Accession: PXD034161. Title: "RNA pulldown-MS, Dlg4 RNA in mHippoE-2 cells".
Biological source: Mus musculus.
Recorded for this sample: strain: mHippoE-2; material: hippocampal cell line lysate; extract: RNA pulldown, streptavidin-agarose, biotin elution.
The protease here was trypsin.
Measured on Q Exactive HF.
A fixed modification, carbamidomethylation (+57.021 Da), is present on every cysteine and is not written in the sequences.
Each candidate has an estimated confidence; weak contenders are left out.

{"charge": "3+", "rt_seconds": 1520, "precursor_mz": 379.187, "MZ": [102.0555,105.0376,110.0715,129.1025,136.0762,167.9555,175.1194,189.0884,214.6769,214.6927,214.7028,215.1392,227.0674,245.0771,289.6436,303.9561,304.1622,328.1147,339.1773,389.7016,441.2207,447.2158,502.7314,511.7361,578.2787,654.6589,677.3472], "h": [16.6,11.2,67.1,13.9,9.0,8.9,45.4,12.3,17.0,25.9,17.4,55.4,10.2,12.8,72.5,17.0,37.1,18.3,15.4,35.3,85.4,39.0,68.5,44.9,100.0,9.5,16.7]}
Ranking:
  LEDTVHHER: confident
Molecular formula: C47H74N16O17 | Backbone bonds with an ion: 8 of 8 | From protein: Rho GTPase-activating protein 22 (Arhgap22, Q8BL80) | Position in protein: 163-171 | Taxon: Mus musculus | Neutral mass: 1134.539 Da | Residues the ladder does not order: none
Identified fragments: 102.0555 = E immonium | 110.0715 = H immonium | 175.1194 = y1 | 215.1392 = a2 | 227.0674 = internal ED-H2O | 245.0771 = internal ED | 289.6436 = y4^2 | 304.1622 = y2 | 339.1773 = y5^2 | 389.7016 = y6^2 | 441.2207 = y3 | 447.2158 = y7^2 | 502.7314 = y8-H2O^2 | 511.7361 = y8^2 | 578.2787 = y4 | 677.3472 = y5